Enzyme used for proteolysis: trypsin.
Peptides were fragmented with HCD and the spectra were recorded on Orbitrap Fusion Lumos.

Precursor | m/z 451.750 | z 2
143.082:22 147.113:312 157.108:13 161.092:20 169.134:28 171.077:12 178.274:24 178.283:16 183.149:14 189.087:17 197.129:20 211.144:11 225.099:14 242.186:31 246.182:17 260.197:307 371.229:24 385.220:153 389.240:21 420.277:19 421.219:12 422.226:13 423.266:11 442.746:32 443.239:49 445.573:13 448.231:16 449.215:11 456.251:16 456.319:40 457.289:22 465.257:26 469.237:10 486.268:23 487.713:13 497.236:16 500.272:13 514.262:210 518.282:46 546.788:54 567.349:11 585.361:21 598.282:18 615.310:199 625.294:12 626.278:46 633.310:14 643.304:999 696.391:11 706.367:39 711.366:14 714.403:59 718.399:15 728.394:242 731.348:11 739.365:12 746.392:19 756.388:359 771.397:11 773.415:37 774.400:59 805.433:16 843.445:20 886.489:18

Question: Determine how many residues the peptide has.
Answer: Residue count: 7.

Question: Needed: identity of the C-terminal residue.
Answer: Lysine, symbol K.

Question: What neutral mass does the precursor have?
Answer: Neutral mass: 901.485 Da; formula: (m/z − 1.00728) × 2.

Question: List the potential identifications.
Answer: {"RLDEELK": "99%"}

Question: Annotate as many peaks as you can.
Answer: 147.113 y1, 242.186 y2-H2O, 260.197 y2, 371.229 y3-H2O, 385.220 b3, 389.240 y3, 442.746 precursor-H2O++, 443.239 precursor-NH3++, 486.268 a4, 497.236 b4-NH3, 500.272 y4-H2O, 514.262 b4, 518.282 y4, 615.310 a5, 625.294 b5-H2O, 626.278 b5-NH3, 633.310 y5, 643.304 b5, 728.394 a6, 739.365 b6-NH3, 746.392 y6, 756.388 b6

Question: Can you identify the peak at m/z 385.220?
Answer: The signal at m/z 385.220 corresponds to b3, namely the first 3 residues (RLD), charge 1+.

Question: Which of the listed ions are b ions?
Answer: b3, b4, b5 and b6.